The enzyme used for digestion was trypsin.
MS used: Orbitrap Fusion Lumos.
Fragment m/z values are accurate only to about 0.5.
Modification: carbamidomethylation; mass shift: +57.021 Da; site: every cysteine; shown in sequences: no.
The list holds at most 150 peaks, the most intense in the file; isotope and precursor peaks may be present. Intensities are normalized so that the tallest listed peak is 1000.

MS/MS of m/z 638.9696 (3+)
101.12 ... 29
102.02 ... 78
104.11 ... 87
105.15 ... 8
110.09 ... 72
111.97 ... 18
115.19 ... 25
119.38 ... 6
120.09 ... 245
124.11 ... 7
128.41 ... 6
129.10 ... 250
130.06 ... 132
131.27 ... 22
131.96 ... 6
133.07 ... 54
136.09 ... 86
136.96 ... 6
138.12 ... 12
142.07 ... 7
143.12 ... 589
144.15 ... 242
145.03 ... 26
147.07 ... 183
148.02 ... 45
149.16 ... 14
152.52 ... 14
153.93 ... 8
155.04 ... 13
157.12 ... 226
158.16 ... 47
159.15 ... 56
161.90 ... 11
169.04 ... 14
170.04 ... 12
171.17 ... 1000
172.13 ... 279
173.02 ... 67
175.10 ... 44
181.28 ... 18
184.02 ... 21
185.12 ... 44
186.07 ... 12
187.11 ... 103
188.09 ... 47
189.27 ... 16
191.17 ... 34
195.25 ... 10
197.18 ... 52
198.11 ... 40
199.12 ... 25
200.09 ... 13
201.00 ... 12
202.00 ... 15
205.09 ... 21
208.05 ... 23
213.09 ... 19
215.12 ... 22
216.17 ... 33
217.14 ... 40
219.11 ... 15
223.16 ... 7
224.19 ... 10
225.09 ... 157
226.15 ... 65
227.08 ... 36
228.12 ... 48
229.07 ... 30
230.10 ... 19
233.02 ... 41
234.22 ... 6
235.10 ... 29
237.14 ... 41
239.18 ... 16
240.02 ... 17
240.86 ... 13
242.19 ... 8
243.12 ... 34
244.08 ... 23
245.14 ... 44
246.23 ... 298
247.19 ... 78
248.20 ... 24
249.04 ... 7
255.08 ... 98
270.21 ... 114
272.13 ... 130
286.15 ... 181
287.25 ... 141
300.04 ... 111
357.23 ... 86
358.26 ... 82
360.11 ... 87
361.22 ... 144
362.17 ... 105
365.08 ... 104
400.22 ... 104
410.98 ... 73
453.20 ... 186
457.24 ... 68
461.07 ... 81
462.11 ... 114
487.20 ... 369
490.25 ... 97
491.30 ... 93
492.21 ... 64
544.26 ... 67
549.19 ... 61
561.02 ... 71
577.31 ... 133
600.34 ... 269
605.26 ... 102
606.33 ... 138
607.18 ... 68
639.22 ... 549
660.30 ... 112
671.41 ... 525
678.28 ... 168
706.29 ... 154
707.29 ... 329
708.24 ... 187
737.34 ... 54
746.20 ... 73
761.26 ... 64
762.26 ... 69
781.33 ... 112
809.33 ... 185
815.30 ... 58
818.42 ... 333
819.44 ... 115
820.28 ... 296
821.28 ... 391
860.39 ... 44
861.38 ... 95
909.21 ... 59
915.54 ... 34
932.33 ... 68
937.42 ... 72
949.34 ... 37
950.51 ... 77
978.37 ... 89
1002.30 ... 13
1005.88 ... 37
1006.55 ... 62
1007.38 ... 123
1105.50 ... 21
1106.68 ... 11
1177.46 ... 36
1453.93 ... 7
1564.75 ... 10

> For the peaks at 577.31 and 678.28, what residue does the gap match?
A difference of 100.97 is observed; it matches threonine (T), residue mass 101.05.

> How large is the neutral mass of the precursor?
Multiplying (m/z − 1.00728) by 3 gives a neutral mass of 1913.887 Da.

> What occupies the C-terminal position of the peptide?
Arginine, written R.

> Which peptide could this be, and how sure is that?
QRYETMQCFALSQPR
Chance of being right: 0.99

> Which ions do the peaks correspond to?
a1 at 101.12; immonium M at 104.11; immonium F at 120.09; immonium Y at 136.09; b2++ at 143.12; y1-H2O at 157.12; y1 at 175.10; b3++ at 225.09; y2-NH3 at 255.08; y2 at 272.13; y3 at 400.22; y4 at 487.20; b4 at 577.31; y5 at 600.34; b5-H2O at 660.30; y6 at 671.41; b5 at 678.28; b11-NH3++ or b11-H2O++ at 706.29; a6 at 781.33; b6 at 809.33; y7 at 818.42; y7 M+1 at 819.44; b7 at 937.42; y8 at 978.37

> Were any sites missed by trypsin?
1 left uncut: after R2.

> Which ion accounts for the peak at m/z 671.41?
The peak at m/z 671.41 comes from y6, that is, the last 6 residues (ALSQPR), charge 1+.

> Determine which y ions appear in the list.
y1, y2, y3, y4, y5, y6, y7 and y8.

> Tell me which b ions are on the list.
b2, b3, b4, b5, b6 and b7.